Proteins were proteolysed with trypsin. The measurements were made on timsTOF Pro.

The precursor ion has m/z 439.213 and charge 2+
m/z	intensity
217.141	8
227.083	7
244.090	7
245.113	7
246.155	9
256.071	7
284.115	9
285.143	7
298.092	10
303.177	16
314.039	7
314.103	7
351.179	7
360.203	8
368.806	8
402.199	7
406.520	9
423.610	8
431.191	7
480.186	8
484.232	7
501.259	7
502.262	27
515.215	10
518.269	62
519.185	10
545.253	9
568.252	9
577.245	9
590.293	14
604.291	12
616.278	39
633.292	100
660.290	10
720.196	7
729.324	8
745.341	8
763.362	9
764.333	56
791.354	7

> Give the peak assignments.
246.155 (y(2)); 360.203 (y(3)); 518.269 (y(5)); 633.292 (y(6)); 764.333 (y(7))

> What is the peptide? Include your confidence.
LMDSANAR, 0.99